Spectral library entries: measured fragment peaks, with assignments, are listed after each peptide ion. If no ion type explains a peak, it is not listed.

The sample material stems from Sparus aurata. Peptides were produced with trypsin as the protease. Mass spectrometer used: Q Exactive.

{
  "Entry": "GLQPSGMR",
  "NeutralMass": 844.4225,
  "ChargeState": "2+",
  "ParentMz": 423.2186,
  "ions": [[60.0453,14,"S immonium"],[70.0660,90,"P immonium"],[84.0451,49,"Q-NH3 immonium"],[86.0971,100,"L/I immonium"],[101.0715,70,"Q immonium"],[104.0533,7,"M immonium"],[143.1181,57,"a2"],[171.1130,19,"b2"],[175.1193,34,"y1"],[274.1363,7,"y5++"],[329.1600,16,"y6-H2O++"],[450.2132,12,"y4"],[547.2662,59,"y5"],[675.3243,8,"y6"]]
}
Confidence in the match: 95%

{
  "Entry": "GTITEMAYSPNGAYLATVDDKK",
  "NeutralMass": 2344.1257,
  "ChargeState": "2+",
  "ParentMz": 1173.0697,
  "ions": [[197.1276,8,"internal TI-H2O"],[215.1381,9,"internal TI"],[231.0966,14,"internal TE"],[254.1487,11,"b3-H2O"],[275.2061,20,"y2"],[355.1950,18,"b4-H2O"],[362.1368,9,"internal TEM"],[373.2062,14,"b4"],[433.1739,9,"internal TEMA"],[484.2368,18,"b5-H2O"],[502.2493,12,"b5"],[505.2584,22,"y4"],[604.3271,15,"y5"],[615.2787,14,"b6-H2O"],[633.2899,10,"b6"],[686.3149,29,"b7-H2O"],[704.3262,14,"b7"],[705.3757,25,"y6"],[776.4109,29,"y7"],[849.3809,12,"b8-H2O"],[889.4960,19,"y8"],[1052.5543,16,"y9"],[1180.6178,12,"y11"],[1374.6899,10,"y13-NH3"],[1391.7114,100,"y13"],[1461.7217,9,"y14-NH3"],[1478.7404,72,"y14"],[1641.8048,48,"y15"],[1712.8387,28,"y16"],[1713.8430,36,"y16 M+1"],[1843.8796,14,"y17"]]
}
Confidence in the match: 99%

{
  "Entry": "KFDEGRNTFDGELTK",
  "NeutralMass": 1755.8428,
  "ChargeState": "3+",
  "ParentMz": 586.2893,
  "ions": [[129.1019,100,"y1-H2O"],[130.0858,30,"y1-NH3"],[147.1122,43,"y1"],[248.1594,29,"y2"],[361.2430,9,"y3"],[547.3057,13,"y5"],[580.6100,17,"precursor-NH3+++"],[619.3099,9,"y11++"],[683.8298,15,"y12++"],[698.8078,18,"b12++"],[741.3434,29,"y13++"],[741.8457,29,"y13++ M+1"],[814.8776,45,"y14++"]]
}
Confidence in the match: 99%